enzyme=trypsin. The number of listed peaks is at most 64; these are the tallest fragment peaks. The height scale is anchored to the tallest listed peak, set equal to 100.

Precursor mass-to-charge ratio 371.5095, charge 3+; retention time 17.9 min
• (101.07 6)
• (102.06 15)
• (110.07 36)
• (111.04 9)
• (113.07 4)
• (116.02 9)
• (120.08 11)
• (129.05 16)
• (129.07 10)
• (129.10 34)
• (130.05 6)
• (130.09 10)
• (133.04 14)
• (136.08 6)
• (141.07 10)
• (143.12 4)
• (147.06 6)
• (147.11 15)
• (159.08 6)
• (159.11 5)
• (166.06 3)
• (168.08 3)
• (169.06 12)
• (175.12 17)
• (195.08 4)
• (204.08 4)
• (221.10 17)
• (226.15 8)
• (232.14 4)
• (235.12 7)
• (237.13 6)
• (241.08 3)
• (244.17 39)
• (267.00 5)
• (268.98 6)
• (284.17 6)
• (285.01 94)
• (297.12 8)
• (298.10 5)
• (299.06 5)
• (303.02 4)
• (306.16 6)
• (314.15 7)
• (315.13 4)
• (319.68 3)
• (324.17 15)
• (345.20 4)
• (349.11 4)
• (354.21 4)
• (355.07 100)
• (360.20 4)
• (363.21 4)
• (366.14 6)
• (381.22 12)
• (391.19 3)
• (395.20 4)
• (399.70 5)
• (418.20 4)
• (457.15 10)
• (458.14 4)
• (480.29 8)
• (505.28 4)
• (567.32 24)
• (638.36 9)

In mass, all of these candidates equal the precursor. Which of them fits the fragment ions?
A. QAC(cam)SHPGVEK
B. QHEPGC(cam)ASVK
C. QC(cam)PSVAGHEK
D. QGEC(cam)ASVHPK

Answer: D
b and y ion matches: 1 for A, 1 for B, 1 for C and 10 for D.

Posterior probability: 0.99
Annotation: {"101.07": "a1", "102.06": "imm(E)", "110.07": "imm(H)", "129.10": "y1-H2O", "130.09": "y1-NH3", "133.04": "imm(C(cam))", "147.11": "y1", "168.08": "b2-H2O", "169.06": "b2-NH3", "226.15": "y2-H2O", "232.14": "y4-NH3++", "244.17": "y2", "284.17": "y5++", "297.12": "b3-H2O", "298.10": "b3-NH3", "306.16": "internal SVH-H2O", "315.13": "b3", "319.68": "y6++", "324.17": "internal SVH", "363.21": "y3-H2O", "381.22": "y3", "391.19": "y7-NH3++", "395.20": "internal ASVH", "399.70": "y7++", "457.15": "b4-H2O", "458.14": "b4-NH3", "480.29": "y4", "567.32": "y5", "638.36": "y6"}